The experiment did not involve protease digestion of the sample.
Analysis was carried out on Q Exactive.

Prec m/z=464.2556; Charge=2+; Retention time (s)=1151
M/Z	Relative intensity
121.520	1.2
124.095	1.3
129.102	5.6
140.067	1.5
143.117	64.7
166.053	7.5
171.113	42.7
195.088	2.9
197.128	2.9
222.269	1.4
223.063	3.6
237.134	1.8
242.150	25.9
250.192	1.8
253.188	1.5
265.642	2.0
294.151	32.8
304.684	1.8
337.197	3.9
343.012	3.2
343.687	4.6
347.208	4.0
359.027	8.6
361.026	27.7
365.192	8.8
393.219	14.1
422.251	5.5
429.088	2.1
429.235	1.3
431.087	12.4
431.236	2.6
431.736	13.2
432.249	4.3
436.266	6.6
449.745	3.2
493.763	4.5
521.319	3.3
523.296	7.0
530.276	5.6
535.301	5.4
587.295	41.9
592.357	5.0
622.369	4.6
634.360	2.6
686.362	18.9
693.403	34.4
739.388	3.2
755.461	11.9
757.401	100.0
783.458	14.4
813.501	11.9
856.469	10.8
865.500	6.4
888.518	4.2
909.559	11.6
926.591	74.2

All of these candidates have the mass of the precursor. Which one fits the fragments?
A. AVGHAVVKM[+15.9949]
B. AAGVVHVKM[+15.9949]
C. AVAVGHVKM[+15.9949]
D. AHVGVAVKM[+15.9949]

Candidate C, AVAVGHVKM[+15.9949].

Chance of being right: 99%
Explained peaks:
a2: 143.117
y1: 166.053
b2: 171.113
internal-GH: 195.088
internal-HV: 237.134
b3: 242.150
y4(2+): 265.642
y2: 294.151
y6(2+): 343.687
internal-AVGH: 365.192
y3: 393.219
internal-GHVK: 422.251
y5-CH4SO: 523.296
y4: 530.276
b6: 535.301
y5: 587.295
y6-CH4SO: 622.369
b7: 634.360
y6: 686.362
y7-CH4SO: 693.403
y7: 757.401
y8: 856.469